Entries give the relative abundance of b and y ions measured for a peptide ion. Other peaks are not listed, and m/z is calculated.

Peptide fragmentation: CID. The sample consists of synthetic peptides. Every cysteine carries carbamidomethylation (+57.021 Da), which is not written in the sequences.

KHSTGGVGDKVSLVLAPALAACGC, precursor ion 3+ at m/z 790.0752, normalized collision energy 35
	236.070 -> I=40 [y2]
	396.101 -> I=180 [y3]
	467.138 -> I=120 [y4]
	484.251 -> I=10 [b10²⁺]
	533.786 -> I=30 [b11²⁺]
	538.175 -> I=140 [y5]
	577.302 -> I=70 [b12²⁺]
	633.844 -> I=90 [b13²⁺]
	651.259 -> I=80 [y6]
	667.352 -> I=30 [b7]
	683.378 -> I=390 [b14²⁺]
	722.296 -> I=50 [y7]
	724.374 -> I=40 [b8]
	739.920 -> I=460 [b15²⁺]
	765.413 -> I=20 [y15²⁺]
	775.438 -> I=629 [b16²⁺]
	819.349 -> I=659 [y8]
	822.926 -> I=10 [y16²⁺]
	823.965 -> I=40 [b17²⁺]
	839.401 -> I=50 [b9]
	851.437 -> I=20 [y17²⁺]
	859.483 -> I=180 [b18²⁺]
	890.386 -> I=340 [y9]
	916.025 -> I=629 [b19²⁺]
	929.482 -> I=30 [y19²⁺]
	951.544 -> I=659 [b20²⁺]
	987.063 -> I=999 [b21²⁺]
	1003.470 -> I=140 [y10]
	1052.032 -> I=20 [y22²⁺]
	1067.078 -> I=819 [b22²⁺]
	1095.589 -> I=729 [b23²⁺]
	1102.538 -> I=50 [y11]
	1120.562 -> I=10 [y23²⁺]
	1215.622 -> I=10 [y12]
	1302.654 -> I=10 [y13]
	1401.723 -> I=50 [y14]

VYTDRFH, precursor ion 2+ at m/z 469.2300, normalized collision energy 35
	156.077 -> I=60 [y1]
	263.139 -> I=170 [b2]
	303.145 -> I=40 [y2]
	318.161 -> I=10 [b5²⁺]
	338.164 -> I=160 [y5²⁺]
	364.187 -> I=40 [b3]
	391.695 -> I=160 [b6²⁺]
	419.696 -> I=340 [y6²⁺]
	459.246 -> I=230 [y3]
	574.273 -> I=120 [y4]
	635.315 -> I=40 [b5]
	675.321 -> I=999 [y5]
	782.383 -> I=170 [b6]
	838.384 -> I=70 [y6]

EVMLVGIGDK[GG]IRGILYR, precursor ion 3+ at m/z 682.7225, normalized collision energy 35
	229.118 -> I=40 [b2]
	360.159 -> I=60 [b3]
	389.240 -> I=60 [y6²⁺]
	445.782 -> I=40 [y7²⁺]
	473.243 -> I=80 [b4]
	564.350 -> I=30 [y4]
	566.851 -> I=70 [y8²⁺]
	572.311 -> I=130 [b5]
	578.805 -> I=20 [b10²⁺]
	621.372 -> I=50 [y5]
	624.365 -> I=100 [y9²⁺]
	629.333 -> I=70 [b6]
	635.347 -> I=40 [b11²⁺]
	652.875 -> I=350 [y10²⁺]
	709.417 -> I=180 [y11²⁺]
	713.398 -> I=30 [b12²⁺]
	737.928 -> I=999 [y12²⁺]
	742.417 -> I=80 [b7]
	777.473 -> I=30 [y6]
	787.462 -> I=879 [y13²⁺]
	798.451 -> I=20 [b14²⁺]
	799.438 -> I=20 [b8]
	844.004 -> I=160 [y14²⁺]
	854.993 -> I=20 [b15²⁺]
	890.557 -> I=20 [y7]
	909.525 -> I=420 [y15²⁺]
	914.465 -> I=20 [b9]
	936.524 -> I=20 [b16²⁺]
	959.059 -> I=20 [y16²⁺]

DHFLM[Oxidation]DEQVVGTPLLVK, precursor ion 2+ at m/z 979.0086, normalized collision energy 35
	359.265 -> I=105 [y3]
	400.162 -> I=263 [b3]
	472.349 -> I=26 [y4]
	513.246 -> I=131 [b4]
	566.242 -> I=53 [b9²⁺]
	569.402 -> I=657 [y5]
	615.777 -> I=53 [b10²⁺]
	644.287 -> I=26 [b11²⁺]
	660.281 -> I=184 [b5]
	670.450 -> I=184 [y6]
	727.471 -> I=999 [y7]
	775.308 -> I=237 [b6]
	799.880 -> I=53 [b14²⁺]
	826.540 -> I=815 [y8]
	852.966 -> I=79 [y15²⁺]
	856.422 -> I=105 [b15²⁺]
	904.351 -> I=263 [b7]
	905.956 -> I=210 [b16²⁺]
	921.495 -> I=447 [y16²⁺]
	925.608 -> I=683 [y9]
	1032.409 -> I=210 [b8]
	1053.667 -> I=184 [y10]
	1131.478 -> I=631 [b9]
	1182.709 -> I=263 [y11]
	1230.546 -> I=736 [b10]
	1287.567 -> I=210 [b11]
	1297.736 -> I=342 [y12]
	1388.615 -> I=394 [b12]
	1444.772 -> I=342 [y13]
	1557.856 -> I=237 [y14]
	1598.752 -> I=105 [b14]
	1704.924 -> I=158 [y15]
	1711.836 -> I=79 [b15]
	1810.904 -> I=53 [b16]

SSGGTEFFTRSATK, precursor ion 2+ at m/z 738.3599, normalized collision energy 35
	248.160 -> I=140 [y2]
	289.114 -> I=20 [b4]
	319.198 -> I=80 [y3]
	390.162 -> I=50 [b5]
	406.230 -> I=140 [y4]
	479.261 -> I=50 [y8²⁺]
	519.205 -> I=80 [b6]
	535.749 -> I=40 [b10²⁺]
	543.783 -> I=140 [y9²⁺]
	562.331 -> I=220 [y5]
	579.265 -> I=50 [b11²⁺]
	594.306 -> I=210 [y10²⁺]
	614.783 -> I=70 [b12²⁺]
	622.817 -> I=190 [y11²⁺]
	651.328 -> I=999 [y12²⁺]
	663.378 -> I=509 [y6]
	665.307 -> I=70 [b13²⁺]
	666.273 -> I=70 [b7]
	694.844 -> I=230 [y13²⁺]
	810.447 -> I=679 [y7]
	813.341 -> I=20 [b8]
	914.389 -> I=30 [b9]
	957.515 -> I=919 [y8]
	1070.490 -> I=270 [b10]
	1086.558 -> I=410 [y9]
	1157.522 -> I=90 [b11]
	1187.605 -> I=90 [y10]
	1228.559 -> I=639 [b12]
	1244.627 -> I=40 [y11]
	1301.648 -> I=90 [y12]
	1329.607 -> I=420 [b13]

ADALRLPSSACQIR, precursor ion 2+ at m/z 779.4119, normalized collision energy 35
	527.294 -> I=30 [b5]
	640.378 -> I=30 [b6]
	686.380 -> I=999 [y12²⁺]
	734.361 -> I=20 [y6]
	918.446 -> I=160 [y8]
	982.532 -> I=20 [b10]
	1031.530 -> I=80 [y9]
	1270.621 -> I=10 [b12]
	1383.705 -> I=20 [b13]

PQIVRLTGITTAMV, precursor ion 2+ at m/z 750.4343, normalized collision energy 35
	226.119 -> I=30 [b2]
	249.127 -> I=80 [y2]
	320.164 -> I=40 [y3]
	339.203 -> I=50 [b3]
	404.756 -> I=110 [b7²⁺]
	421.212 -> I=30 [y4]
	433.266 -> I=20 [b8²⁺]
	438.271 -> I=30 [b4]
	489.808 -> I=50 [b9²⁺]
	522.259 -> I=220 [y5]
	531.802 -> I=50 [y10²⁺]
	540.332 -> I=110 [b10²⁺]
	590.856 -> I=160 [b11²⁺]
	594.372 -> I=70 [b5]
	626.375 -> I=999 [b12²⁺]
	635.343 -> I=210 [y6]
	637.879 -> I=50 [y12²⁺]
	691.895 -> I=599 [b13²⁺]
	692.365 -> I=380 [y7]
	701.908 -> I=30 [y13²⁺]
	707.456 -> I=140 [b6]
	793.412 -> I=40 [y8]
	808.504 -> I=230 [b7]
	865.525 -> I=90 [b8]
	906.496 -> I=20 [y9]
	978.609 -> I=969 [b9]
	1062.598 -> I=60 [y10]
	1079.657 -> I=170 [b10]
	1161.666 -> I=40 [y11]
	1180.705 -> I=60 [b11]
	1251.742 -> I=190 [b12]
	1274.750 -> I=60 [y12]

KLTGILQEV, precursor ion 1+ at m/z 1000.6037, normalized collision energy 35
	343.234 -> I=20 [b3]
	375.187 -> I=30 [y3]
	400.255 -> I=30 [b4]
	488.271 -> I=40 [y4]
	513.340 -> I=490 [b5]
	626.424 -> I=569 [b6]
	658.377 -> I=30 [y6]
	754.482 -> I=529 [b7]
	759.425 -> I=140 [y7]
	872.509 -> I=130 [y8]
	883.525 -> I=999 [b8]

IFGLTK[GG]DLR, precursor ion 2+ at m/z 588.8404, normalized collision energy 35
	175.119 -> I=40 [y1]
	261.160 -> I=200 [b2]
	288.203 -> I=749 [y2]
	318.181 -> I=290 [b3]
	373.711 -> I=60 [y5²⁺]
	403.230 -> I=290 [y3]
	430.253 -> I=20 [y6²⁺]
	431.265 -> I=70 [b4]
	458.764 -> I=360 [y7²⁺]
	532.313 -> I=639 [b5]
	645.368 -> I=230 [y4]
	746.416 -> I=669 [y5]
	774.451 -> I=80 [b6]
	859.500 -> I=100 [y6]
	889.478 -> I=599 [b7]
	916.521 -> I=999 [y7]
	1002.562 -> I=70 [b8]
	1063.589 -> I=40 [y8]

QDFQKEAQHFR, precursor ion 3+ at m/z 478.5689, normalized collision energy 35
	175.119 -> I=50 [y1]
	230.127 -> I=120 [y3²⁺]
	244.093 -> I=80 [b2]
	294.156 -> I=30 [y4²⁺]
	322.187 -> I=160 [y2]
	329.675 -> I=410 [y5²⁺]
	388.682 -> I=20 [b6²⁺]
	391.161 -> I=70 [b3]
	394.196 -> I=200 [y6²⁺]
	424.201 -> I=80 [b7²⁺]
	458.243 -> I=430 [y7²⁺]
	459.246 -> I=450 [y3]
	519.220 -> I=40 [b4]
	522.273 -> I=150 [y8²⁺]
	556.760 -> I=60 [b9²⁺]
	587.305 -> I=180 [y4]
	595.807 -> I=999 [y9²⁺]
	630.294 -> I=90 [b10²⁺]
	653.320 -> I=320 [y10²⁺]
	658.342 -> I=90 [y5]
	776.357 -> I=20 [b6]
	787.385 -> I=30 [y6]
	847.394 -> I=10 [b7]

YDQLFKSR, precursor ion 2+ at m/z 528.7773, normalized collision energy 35
	175.119 -> I=135 [y1]
	262.151 -> I=211 [y2]
	269.161 -> I=38 [y4²⁺]
	279.098 -> I=115 [b2]
	325.703 -> I=38 [y5²⁺]
	390.246 -> I=999 [y3]
	407.156 -> I=288 [b3]
	447.246 -> I=403 [y7²⁺]
	520.240 -> I=538 [b4]
	537.314 -> I=672 [y4]
	650.398 -> I=442 [y5]
	667.309 -> I=77 [b5]
	778.457 -> I=211 [y6]
	882.436 -> I=38 [b7]
	893.484 -> I=58 [y7]

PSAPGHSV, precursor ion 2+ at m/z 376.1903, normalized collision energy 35
	185.092 -> I=315 [b2]
	205.118 -> I=210 [y2]
	256.129 -> I=289 [b3]
	274.135 -> I=368 [b6²⁺]
	317.651 -> I=999 [b7²⁺]
	342.177 -> I=53 [y3]
	353.182 -> I=53 [b4]
	399.199 -> I=26 [y4]
	410.203 -> I=53 [b5]
	496.251 -> I=841 [y5]
	547.262 -> I=263 [b6]
	567.289 -> I=631 [y6]
	654.321 -> I=342 [y7]

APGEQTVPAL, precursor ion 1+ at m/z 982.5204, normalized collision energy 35
	300.192 -> I=10 [y3]
	355.161 -> I=30 [b4]
	483.220 -> I=70 [b5]
	584.267 -> I=40 [b6]
	628.366 -> I=20 [y6]
	683.336 -> I=999 [b7]
	780.389 -> I=20 [b8]
	851.426 -> I=190 [b9]

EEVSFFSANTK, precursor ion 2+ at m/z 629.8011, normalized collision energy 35
	248.160 -> I=70 [y2]
	259.092 -> I=100 [b2]
	358.161 -> I=80 [b3]
	362.203 -> I=120 [y3]
	433.241 -> I=180 [y4]
	445.193 -> I=40 [b4]
	500.759 -> I=160 [y9²⁺]
	520.273 -> I=829 [y5]
	565.280 -> I=20 [y10²⁺]
	592.261 -> I=120 [b5]
	667.341 -> I=999 [y6]
	739.330 -> I=80 [b6]
	814.409 -> I=360 [y7]
	826.362 -> I=40 [b7]
	897.399 -> I=40 [b8]
	901.441 -> I=549 [y8]
	1000.510 -> I=210 [y9]
	1011.442 -> I=30 [b9]
	1112.490 -> I=30 [b10]
	1129.552 -> I=10 [y10]